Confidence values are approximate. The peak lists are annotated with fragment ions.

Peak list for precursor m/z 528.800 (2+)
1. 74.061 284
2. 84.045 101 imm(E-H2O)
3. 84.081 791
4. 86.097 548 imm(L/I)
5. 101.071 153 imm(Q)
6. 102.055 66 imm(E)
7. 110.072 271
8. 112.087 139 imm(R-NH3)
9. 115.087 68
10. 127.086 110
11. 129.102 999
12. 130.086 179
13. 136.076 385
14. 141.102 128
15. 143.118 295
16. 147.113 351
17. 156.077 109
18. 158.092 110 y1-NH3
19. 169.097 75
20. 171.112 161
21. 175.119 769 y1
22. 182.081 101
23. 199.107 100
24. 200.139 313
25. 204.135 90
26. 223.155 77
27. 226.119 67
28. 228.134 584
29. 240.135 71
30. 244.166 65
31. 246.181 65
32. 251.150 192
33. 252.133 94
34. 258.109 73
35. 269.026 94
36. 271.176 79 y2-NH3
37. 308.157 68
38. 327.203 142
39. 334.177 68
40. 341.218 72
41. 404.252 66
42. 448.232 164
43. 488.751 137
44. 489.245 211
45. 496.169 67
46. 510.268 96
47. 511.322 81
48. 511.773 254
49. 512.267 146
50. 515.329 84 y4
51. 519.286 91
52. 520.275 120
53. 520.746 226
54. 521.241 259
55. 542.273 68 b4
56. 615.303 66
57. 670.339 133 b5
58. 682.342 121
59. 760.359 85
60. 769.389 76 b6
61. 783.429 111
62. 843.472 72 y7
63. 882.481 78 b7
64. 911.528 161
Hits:
  [Carbamidomethyl]-RAQEQVLR: weak, 50%
  RAQE[Carbamidomethyl]QVLR: very weak, 5%
  anything else: weak, 45%
Neutral mass: 1055.585 Da

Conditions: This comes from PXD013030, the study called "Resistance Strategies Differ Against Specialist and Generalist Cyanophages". Experimental condition: organism: Synechococcus; treatment: cyanophage infection. Proteolytic enzyme: trypsin. The instrument in this experiment was Q Exactive; ions were fragmented by HCD.